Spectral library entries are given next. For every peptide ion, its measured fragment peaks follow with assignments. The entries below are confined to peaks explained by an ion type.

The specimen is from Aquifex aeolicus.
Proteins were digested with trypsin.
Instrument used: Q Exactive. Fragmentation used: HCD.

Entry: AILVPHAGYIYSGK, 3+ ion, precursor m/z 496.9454
  mz[157.133] = 100 a2+
  mz[185.129] = 27 b2+
  mz[187.107] = 3 y2-NH3+
  mz[204.134] = 11 y2+
  mz[291.166] = 13 y3+
  mz[306.156] = 6 PHA internal
  mz[405.214] = 3 AGYI internal
  mz[454.231] = 9 y4+
  mz[526.243] = 5 PHAGY internal
  mz[537.768] = 10 y10-H2O++
  mz[546.777] = 74 y10++
  mz[596.310] = 6 y11++
  mz[639.323] = 6 PHAGYI internal
  mz[787.395] = 21 y7+
  mz[858.435] = 42 y8+
  mz[995.492] = 12 y9+
  mz[1092.544] = 22 y10+
Est. probability: 99%

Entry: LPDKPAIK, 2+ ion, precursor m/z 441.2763
  mz[169.097] = 2 PA internal
  mz[183.149] = 5 a2+
  mz[185.092] = 2 PD-CO internal
  mz[211.144] = 3 b2+
  mz[213.087] = 5 PD internal
  mz[244.128] = 1 DK internal
  mz[260.197] = 3 y2+
  mz[282.182] = 4 PAI internal
  mz[326.172] = 1 b3+
  mz[331.232] = 1 y3+
  mz[336.208] = 1 y6++
  mz[341.182] = 6 PDK internal
  mz[375.729] = 8 y7-H2O++
  mz[384.734] = 100 y7++
  mz[410.276] = 2 y4-H2O+
  mz[428.287] = 16 y4+
  mz[432.271] = 2 p-H2O++
  mz[454.265] = 2 b4+
  mz[509.274] = 3 PDKPA internal
  mz[556.382] = 13 y5+
  mz[594.363] = 3 a6+
  mz[622.356] = 13 b6+
  mz[653.400] = 2 y6-H2O+
  mz[671.409] = 24 y6+
  mz[735.440] = 4 b7+
  mz[750.450] = 2 y7-H2O+
  mz[768.461] = 35 y7+
Est. probability: 99%

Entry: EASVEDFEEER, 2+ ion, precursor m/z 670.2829
  mz[159.113] = 19 SV-CO internal
  mz[173.092] = 20 a2+
  mz[175.119] = 20 y1+
  mz[187.108] = 9 SV internal
  mz[201.088] = 15 b2+
  mz[201.125] = 9 VE-CO internal
  mz[229.118] = 12 VE internal
  mz[270.107] = 28 b3-H2O+
  mz[304.161] = 14 y2+
  mz[369.176] = 10 b4-H2O+
  mz[433.203] = 12 y3+
  mz[562.245] = 7 y4+
  mz[709.314] = 33 y5+
  mz[824.344] = 56 y6+
  mz[935.373] = 21 y7-H2O+
  mz[953.379] = 100 y7+
  mz[1052.458] = 18 y8+
  mz[1139.483] = 35 y9+
Est. probability: 99%